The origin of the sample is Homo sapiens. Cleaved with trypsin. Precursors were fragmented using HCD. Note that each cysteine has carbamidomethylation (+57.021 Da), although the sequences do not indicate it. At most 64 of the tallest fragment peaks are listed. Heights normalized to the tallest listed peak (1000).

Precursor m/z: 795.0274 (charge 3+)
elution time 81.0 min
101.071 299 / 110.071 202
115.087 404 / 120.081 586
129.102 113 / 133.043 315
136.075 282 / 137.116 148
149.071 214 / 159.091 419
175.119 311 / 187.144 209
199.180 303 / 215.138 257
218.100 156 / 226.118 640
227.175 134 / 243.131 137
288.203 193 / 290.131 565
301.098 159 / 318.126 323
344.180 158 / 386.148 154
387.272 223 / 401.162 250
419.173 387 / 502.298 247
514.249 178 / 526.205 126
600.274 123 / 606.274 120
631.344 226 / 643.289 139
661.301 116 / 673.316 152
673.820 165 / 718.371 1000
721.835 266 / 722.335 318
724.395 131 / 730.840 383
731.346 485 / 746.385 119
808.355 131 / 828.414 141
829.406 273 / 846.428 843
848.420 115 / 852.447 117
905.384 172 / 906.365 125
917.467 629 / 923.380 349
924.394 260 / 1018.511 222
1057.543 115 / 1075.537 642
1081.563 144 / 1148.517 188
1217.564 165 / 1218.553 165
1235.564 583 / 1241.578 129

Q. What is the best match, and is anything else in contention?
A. WMTIEFDPQCGTAQSEDVLR
Assignment confidence: confident, 99%

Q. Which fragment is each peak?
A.
718.371  y6
846.428  y7
1075.537  y10
226.118  internal PQ
917.467  y8
120.081  imm(F)
1235.564  y11
290.131  a2
731.346  y13^2 M+1
159.091  imm(W)
419.173  b3
730.840  y13^2
318.126  b2
722.335  y13-NH3^2
133.043  imm(C(cam))
175.119  y1
101.071  imm(Q)
829.406  y7-NH3
721.835  y13-H2O^2
215.138  internal TI
401.162  b3-H2O
502.298  y4
631.344  y5
387.272  y3
1018.511  y9
187.144  internal TI-CO
288.203  y2
1148.517  b9
514.249  b4-H2O
905.384  b7-H2O
673.820  y12-H2O^2 M+1
1217.564  y11-H2O
344.180  internal TIE
386.148  internal PQC
673.316  y12-H2O^2
828.414  y7-H2O
643.289  b5-H2O
661.301  b5